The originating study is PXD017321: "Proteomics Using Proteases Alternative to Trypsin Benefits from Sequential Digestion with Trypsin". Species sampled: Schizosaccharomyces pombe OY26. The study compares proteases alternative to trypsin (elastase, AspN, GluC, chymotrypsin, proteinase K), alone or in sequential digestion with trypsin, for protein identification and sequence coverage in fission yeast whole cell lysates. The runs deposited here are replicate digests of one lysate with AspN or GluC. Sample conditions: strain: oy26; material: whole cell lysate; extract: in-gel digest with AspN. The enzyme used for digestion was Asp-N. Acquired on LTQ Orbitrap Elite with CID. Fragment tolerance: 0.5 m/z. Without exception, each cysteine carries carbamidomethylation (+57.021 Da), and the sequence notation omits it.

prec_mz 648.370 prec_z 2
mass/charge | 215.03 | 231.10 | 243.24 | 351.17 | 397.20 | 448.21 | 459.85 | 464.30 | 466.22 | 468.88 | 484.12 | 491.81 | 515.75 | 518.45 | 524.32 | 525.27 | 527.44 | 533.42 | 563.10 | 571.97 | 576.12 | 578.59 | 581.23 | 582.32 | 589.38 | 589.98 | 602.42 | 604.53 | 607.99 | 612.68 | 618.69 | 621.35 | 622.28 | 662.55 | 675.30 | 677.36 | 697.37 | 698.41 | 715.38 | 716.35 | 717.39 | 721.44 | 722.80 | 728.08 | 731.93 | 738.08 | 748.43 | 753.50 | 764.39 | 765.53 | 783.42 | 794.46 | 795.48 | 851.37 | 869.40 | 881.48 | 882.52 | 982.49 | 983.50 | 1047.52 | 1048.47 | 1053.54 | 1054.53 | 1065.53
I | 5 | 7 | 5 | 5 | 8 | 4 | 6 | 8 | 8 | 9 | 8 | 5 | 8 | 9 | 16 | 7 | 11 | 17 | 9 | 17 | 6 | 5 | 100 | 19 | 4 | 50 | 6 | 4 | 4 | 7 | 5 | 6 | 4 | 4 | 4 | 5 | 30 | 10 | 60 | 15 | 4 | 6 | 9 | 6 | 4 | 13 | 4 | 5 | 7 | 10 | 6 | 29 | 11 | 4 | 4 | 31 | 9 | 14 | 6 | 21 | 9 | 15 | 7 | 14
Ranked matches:
1. EIATSGRPGPVLV (confident)
Modified residues: none
Molecular formula: C57H98N16O18
Theoretical neutral mass: 1294.7245 Da
Bond coverage: 8 of 12
Source protein: Acetolactate synthase, mitochondrial (ilv1, P36620)
Position in protein: 230-242
Precursor neutral mass: 1294.725 Da
Residues the ladder does not order: E1-I2, G6-R7, P8-G9, P10-V11
Peaks accounted for: y6 (581.23), b7 (715.38), b12++ (589.98), y9 (881.48), b7-H2O (697.37), y8 (794.46), b11-H2O (1047.52), y6 iso1 (582.32), b11++ (533.42), y11 (1053.54), b7 iso1 (716.35), b11 (1065.53), y10 (982.49), y11++ (527.44), y8 iso1 (795.48), b7-H2O iso1 (698.41), y9 iso1 (882.52), y11-H2O++ (518.45), b4-H2O (397.20), y5-H2O (466.22), y2 (231.10), y11 iso1 (1054.53), y10 iso1 (983.50), y10++ (491.81), a2 (215.03), b2 (243.24), b9-H2O (851.37), b9 (869.40)